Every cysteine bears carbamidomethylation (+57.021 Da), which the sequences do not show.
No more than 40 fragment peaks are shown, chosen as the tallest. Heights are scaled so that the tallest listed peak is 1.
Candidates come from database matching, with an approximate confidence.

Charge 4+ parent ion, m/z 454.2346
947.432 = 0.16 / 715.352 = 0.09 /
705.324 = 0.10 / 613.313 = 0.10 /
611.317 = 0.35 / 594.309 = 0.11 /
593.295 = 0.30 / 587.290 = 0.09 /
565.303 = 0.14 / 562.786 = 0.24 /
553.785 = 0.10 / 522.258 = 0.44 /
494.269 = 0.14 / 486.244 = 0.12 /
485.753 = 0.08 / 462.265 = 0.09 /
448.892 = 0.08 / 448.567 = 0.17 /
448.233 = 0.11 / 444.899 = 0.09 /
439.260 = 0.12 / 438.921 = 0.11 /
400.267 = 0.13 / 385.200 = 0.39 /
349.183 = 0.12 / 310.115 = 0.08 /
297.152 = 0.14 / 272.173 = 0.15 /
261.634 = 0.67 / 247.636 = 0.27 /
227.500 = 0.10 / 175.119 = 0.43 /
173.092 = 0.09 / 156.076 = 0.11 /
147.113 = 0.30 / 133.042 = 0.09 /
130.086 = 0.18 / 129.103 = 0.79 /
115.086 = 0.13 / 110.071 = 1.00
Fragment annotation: 147.11 y1 +K; 485.75 y8++; 562.79 y10++ +PG; 611.32 y11++ +P; 715.35 y13++ +HA; 385.20 b3 +RPM; 522.26 b4 +H; 261.63 b4++; 593.30 b5 +A; 297.15 b5++; 129.10 y1-H2O; 130.09 y1-NH3; 553.79 y10-H2O++; 565.30 a5; 310.12 internal-GHD; 110.07 H immonium
Best candidate: RPMHAPPGHDQDSLKK
Estimated probability: 90%
Modified residues: none | Elemental formula: C77H124N26O23S | Precursor mass error: +2.2 ppm | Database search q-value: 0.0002 | Species: Bos taurus | Neutral mass: 1812.909 Da | Residues whose order the peaks leave open: R1-M3, P7-G8, H9-K15

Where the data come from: Source species: Bos taurus. Experimental condition: strain: Holstein; material: rumen epithelium. Proteolysis: trypsin. Instrument: Q Exactive HF (fragmentation by HCD).